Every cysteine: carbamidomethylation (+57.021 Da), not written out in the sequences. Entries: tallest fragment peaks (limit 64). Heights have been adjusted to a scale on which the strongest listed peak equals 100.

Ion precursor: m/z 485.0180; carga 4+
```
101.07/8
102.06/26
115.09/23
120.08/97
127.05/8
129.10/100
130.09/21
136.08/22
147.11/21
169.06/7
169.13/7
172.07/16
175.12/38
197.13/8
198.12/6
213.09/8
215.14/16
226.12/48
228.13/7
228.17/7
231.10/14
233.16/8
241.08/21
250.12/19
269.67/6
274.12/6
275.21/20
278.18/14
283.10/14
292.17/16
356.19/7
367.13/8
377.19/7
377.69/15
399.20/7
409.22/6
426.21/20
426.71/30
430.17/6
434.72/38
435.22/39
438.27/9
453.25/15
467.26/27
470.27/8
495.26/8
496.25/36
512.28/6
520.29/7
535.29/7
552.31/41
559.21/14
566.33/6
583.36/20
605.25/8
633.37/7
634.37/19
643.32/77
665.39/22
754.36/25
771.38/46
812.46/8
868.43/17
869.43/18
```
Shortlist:
1. VKQNLLEEGNFINYKK - 99%
Mods: none
Chemical formula: C88H141N23O26
Matched intensity: 37%
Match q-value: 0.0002
From protein: Aconitate hydratase, mitochondrial (tca-3, Q7S4W0)
Residues: 36-51
Protein's organism: Neurospora crassa
Peaks accounted for: 101.07: Imm-Q, 102.06: Imm-E, 120.08: Imm-F, 129.10: y1-H2O, 130.09: y1-NH3, 136.08: Imm-Y, 147.11: y1, 228.17: b2, 275.21: y2, 356.19: internal-QNL, 438.27: y3, 453.25: b4-NH3, 470.27: b4, 535.29: y4-NH3, 552.31: y4, 566.33: b5-NH3, 583.36: b5, 665.39: y5, 812.46: y6

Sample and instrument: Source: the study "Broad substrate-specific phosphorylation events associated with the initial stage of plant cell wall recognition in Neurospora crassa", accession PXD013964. Taxon: Neurospora crassa. The sample: strain: FGSC 2489; genotype: wild type; medium: Vogel's salts, pre-grown on 2% sucrose; treatment: D-galacturonic acid + L-rhamnose; dose: 1 mM each; time: 2 minute. Digestion enzyme: trypsin. Measured on Q Exactive.